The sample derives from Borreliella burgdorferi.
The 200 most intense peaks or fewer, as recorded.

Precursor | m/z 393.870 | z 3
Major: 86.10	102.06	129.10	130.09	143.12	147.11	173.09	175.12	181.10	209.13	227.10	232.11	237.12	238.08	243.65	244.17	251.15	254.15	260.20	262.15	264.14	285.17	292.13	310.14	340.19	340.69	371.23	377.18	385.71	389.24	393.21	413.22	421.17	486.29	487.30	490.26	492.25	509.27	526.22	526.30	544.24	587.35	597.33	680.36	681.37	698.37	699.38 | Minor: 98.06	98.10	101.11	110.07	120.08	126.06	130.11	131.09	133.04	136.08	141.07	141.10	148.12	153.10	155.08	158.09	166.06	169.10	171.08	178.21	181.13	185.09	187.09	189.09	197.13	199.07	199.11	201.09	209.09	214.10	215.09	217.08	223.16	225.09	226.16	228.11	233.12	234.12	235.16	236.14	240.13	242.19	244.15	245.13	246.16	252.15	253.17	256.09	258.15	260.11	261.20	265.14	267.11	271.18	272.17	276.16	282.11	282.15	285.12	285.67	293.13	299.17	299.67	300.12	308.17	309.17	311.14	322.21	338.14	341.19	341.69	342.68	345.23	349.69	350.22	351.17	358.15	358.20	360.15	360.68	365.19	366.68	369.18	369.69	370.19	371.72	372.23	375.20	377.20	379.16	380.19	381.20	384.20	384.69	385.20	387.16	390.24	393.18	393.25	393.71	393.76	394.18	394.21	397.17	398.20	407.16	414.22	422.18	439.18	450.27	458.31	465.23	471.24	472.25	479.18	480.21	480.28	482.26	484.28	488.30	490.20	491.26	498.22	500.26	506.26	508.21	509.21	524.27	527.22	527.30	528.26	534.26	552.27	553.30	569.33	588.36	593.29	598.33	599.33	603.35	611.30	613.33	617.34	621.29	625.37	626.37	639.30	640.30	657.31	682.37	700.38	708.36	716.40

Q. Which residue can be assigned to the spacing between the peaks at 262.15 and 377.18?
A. With a residue mass of 115.03, asparagine (N) with deamidation matches the gap of 115.03.

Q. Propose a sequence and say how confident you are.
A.
1. ESFVNLIN[Deamidated]SR, near certain

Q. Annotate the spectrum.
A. {"86.10": "imm. L/I", "102.06": "a1", "120.08": "imm. F", "158.09": "y1-17", "175.12": "y1", "199.07": "b2-18", "217.08": "b2", "237.12": "y4-17^2+", "245.13": "y2-17", "262.15": "y2", "360.15": "y3-17", "377.18": "y3", "472.25": "y4-18", "490.26": "y4", "491.26": "y4 isotope", "603.35": "y5"}

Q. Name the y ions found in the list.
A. y1, y2, y3, y4 and y5.

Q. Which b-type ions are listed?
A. b2.

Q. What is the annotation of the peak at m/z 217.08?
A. m/z 217.08 corresponds to b2, i.e. the first 2 residues (ES), charge 1+.